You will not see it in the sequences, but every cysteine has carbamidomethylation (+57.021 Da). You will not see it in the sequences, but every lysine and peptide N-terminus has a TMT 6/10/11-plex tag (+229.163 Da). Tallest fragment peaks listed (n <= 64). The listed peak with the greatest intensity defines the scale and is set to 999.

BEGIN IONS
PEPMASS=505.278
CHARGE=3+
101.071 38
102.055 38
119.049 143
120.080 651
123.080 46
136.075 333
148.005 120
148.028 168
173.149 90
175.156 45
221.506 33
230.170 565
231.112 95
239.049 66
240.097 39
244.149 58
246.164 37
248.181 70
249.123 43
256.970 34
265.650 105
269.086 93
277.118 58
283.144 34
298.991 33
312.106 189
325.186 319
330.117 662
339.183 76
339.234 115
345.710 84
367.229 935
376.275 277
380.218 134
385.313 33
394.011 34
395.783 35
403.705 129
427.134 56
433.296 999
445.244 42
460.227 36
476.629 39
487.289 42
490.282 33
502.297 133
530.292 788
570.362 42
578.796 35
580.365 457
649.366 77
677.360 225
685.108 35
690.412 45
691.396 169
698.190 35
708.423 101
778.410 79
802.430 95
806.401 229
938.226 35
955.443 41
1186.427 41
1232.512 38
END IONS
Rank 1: HYFEQFGK - almost certain, 99%
Chemical formula: C67[13C]8H106N14[15N]2O17
Cleavages seen: 7 of 7
Protein match: RNA-binding protein Musashi homolog 1 (Msi1, Q61474)
Position in protein: 127-134
Precursor neutral mass: 1512.812 Da
Residues the ladder does not order: none
Peaks accounted for: Q immonium 101.071, E immonium 102.055, F immonium 120.080, Y immonium 136.075, whole tag 230.170, internal FE-CO 249.123, b2++ 265.650, internal FE 277.118, b3++ 339.183, a1 339.234, b1 367.229, y1 376.275, b4++ 403.705, y2 433.296, a2 502.297, b2 530.292, y3 580.365, a3 649.366, b3 677.360, y4-H2O 690.412, y4-NH3 691.396, y4 708.423, a4 778.410, b4 806.401

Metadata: The biological material was derived from Mus musculus. The sample: strain: C57BL/6J; genotype: wild type. enzyme=trypsin. Source instrument: Orbitrap Fusion Lumos.